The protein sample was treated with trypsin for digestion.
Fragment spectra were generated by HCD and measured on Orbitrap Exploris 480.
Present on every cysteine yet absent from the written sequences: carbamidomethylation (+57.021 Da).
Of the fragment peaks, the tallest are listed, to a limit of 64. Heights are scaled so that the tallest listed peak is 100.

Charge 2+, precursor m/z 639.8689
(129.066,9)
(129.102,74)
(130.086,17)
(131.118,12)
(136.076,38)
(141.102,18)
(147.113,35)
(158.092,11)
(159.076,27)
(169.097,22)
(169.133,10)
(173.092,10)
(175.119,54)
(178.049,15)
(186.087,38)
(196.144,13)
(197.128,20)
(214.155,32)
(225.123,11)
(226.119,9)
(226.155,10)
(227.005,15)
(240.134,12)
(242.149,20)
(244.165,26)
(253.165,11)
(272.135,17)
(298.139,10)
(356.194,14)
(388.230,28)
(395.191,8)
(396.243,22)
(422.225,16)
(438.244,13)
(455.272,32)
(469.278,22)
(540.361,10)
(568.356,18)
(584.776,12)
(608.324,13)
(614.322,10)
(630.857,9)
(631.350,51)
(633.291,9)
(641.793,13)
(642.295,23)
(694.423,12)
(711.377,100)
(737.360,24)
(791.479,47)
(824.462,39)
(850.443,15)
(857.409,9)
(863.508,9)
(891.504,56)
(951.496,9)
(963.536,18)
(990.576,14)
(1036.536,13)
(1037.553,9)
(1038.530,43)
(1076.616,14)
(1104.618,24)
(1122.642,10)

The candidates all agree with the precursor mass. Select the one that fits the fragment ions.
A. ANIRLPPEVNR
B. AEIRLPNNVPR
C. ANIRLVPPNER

The peptide is ANIRLPPEVNR (A). b and y ions matched in the spectrum: 12 for A, 2 for B and 8 for C.

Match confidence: confident
Peak identities:
a2	158.092
y1	175.119
b2	186.087
y2-NH3	272.135
y6²⁺	356.194
y3	388.230
b4-NH3	438.244
b4	455.272
a5	540.361
b5	568.356
y5	614.322
prec-H2O²⁺	630.857
prec-NH3²⁺	631.350
y6	711.377
y7	824.462
a8	863.508
b8	891.504
y8-NH3	963.536
b9	990.576
y9-NH3	1076.616
b10	1104.618